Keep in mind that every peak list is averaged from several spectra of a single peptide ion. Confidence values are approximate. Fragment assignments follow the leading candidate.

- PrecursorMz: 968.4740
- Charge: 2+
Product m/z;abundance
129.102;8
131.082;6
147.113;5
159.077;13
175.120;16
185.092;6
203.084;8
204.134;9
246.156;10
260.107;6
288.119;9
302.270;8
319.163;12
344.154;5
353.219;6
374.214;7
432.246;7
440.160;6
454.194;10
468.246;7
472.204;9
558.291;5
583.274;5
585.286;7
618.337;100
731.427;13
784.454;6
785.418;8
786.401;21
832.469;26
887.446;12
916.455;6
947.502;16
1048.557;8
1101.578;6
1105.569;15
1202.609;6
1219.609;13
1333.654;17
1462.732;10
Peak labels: {"y1 +R": 175.120, "y2 +A": 246.156, "y3 +Q": 374.214, "y5 +PF": 618.337, "y6 +I": 731.427, "y7 +T": 832.469, "y8 +N[Deamidated]": 947.502, "y10 +GT": 1105.569, "y11 +N": 1219.609, "y12 +N": 1333.654, "b2 +SA": 159.077, "b3 +E": 288.119, "y17-NH3(2+)": 916.455, "b5-H2O": 472.204, "b6-H2O": 585.286, "a2": 131.082}
Top hit: SAETTLNNGTN[Deamidated]TIPFQAR - 99%
PTMs: deamidation on N11
Elemental formula: C81H130N24O31
Bond coverage: 12 of 17

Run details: Sample organism: Escherichia coli. The spectra were recorded with HCD fragmentation.